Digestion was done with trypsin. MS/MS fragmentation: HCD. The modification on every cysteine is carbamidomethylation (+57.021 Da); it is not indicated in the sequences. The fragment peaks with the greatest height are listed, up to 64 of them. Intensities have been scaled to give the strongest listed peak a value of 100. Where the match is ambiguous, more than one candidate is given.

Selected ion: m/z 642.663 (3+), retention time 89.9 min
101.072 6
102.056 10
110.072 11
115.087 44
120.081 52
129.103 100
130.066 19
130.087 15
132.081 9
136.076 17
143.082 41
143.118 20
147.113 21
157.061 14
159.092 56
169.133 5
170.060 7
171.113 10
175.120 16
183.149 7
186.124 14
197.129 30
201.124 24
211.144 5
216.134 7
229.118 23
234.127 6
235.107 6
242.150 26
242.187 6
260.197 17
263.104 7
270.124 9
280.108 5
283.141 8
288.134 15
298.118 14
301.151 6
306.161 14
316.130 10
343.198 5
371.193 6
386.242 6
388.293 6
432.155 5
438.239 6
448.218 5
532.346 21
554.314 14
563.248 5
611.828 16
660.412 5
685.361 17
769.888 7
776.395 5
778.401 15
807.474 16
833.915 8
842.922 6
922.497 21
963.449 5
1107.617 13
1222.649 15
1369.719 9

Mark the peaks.
  147.113 y1 +K
  260.197 y2 +L
  388.293 y3 +K
  532.346 y5 +GS
  660.412 y6 +Q
  807.474 y7 +F
  922.497 y8 +D
  1107.617 y10 +GK
  554.314 y10 2+
  1222.649 y11 +D
  611.828 y11 2+
  1369.719 y12 +F
  685.361 y12 2+
  778.401 y13 2+ +W
  842.922 y14 2+ +E
  143.082 b2 +AA
  242.150 b3 +V
  371.193 b4 +E
  129.103 y1-H2O
  130.087 y1-NH3
  242.187 y2-H2O
  769.888 y13-NH3 2+
  833.915 y14-H2O 2+
  115.087 a2
  343.198 a4
  143.118 int(AV-CO)
  171.113 int(AV)
  186.124 int(GK)
  201.124 int(VE-CO)
  216.134 int(SK)
  229.118 int(VE)
  235.107 int(FD-CO)
  263.104 int(FD)
  288.134 int(EW-CO)
  298.118 int(EW-H2O)
  301.151 int(DGK)
  316.130 int(EW)
  386.242 int(GSKL)
  448.218 int(FDGK)
  101.072 imm. Q
  102.056 imm. E
  120.081 imm. F
  159.092 imm. W

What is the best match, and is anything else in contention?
{"AAVEWFDGKDFQGSKLK": "99%"}

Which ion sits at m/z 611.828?
m/z 611.828 corresponds to y11 2+, i.e. the last 11 residues (DGKDFQGSKLK), charge 2+.

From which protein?
RNA-binding protein EWS (EWSR1, Q01844), residues 425 to 441.

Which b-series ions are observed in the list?
b2, b3 and b4.

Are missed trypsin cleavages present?
Cleavage was missed after K9 and K15, for a total of 2.